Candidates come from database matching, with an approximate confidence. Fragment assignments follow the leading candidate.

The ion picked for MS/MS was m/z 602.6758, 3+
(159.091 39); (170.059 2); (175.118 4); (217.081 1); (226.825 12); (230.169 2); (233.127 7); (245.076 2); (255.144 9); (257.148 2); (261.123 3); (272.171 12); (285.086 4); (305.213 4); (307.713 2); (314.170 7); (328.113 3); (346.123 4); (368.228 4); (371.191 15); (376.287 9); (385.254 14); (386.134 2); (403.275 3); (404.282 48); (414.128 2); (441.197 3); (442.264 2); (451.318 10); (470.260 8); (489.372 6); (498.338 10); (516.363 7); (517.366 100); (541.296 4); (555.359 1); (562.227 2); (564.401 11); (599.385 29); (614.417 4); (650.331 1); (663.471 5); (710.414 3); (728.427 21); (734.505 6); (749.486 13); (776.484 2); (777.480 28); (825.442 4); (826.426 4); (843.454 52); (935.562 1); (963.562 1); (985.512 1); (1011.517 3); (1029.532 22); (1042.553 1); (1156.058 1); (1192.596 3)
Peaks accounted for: y1 +R at 175.118, y2 +P at 272.171, y3 +L at 385.254, y4 +I at 498.338, y5 +T at 599.385, y6 +E at 728.427, y7 +N[+0.9840] at 843.454, y8 +W at 1029.532, y9 +Y at 1192.596, b1 +[+304.2071]-V at 404.282, b2 +I at 517.366, b3 +P at 614.417, b4 +Y at 777.480, b5 +W at 963.562, y2-NH3 at 255.144, y3-NH3 at 368.228, y6-H2O at 710.414, y7-H2O at 825.442, y7-NH3 at 826.426, y8-H2O at 1011.517, a1 at 376.287, a2 at 489.372, a4 at 749.486, a5 at 935.562, int. N[+0.9840]E-CO at 217.081, int. PY-CO at 233.127, int. N[+0.9840]E at 245.076, int. PY at 261.123, int. N[+0.9840]ET-H2O at 328.113, int. N[+0.9840]ET at 346.123, int. PYWN[+0.9840] at 562.227, imm(W) at 159.091, intact tag at 305.213
Proposed sequence: [+304.2071]-VIPYWN[+0.9840]ETILPR
P(correct): 99%
PTMs: a TMTpro tag on the N-terminus and deamidation on N6 | Molecular formula: C80[13C]7H133N17[15N]2O22 | Intensity explained: 80% | Bond coverage: 11 of 11 | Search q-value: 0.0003

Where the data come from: Peptides were produced with trypsin as the protease. Analysis was carried out on Orbitrap Fusion Lumos.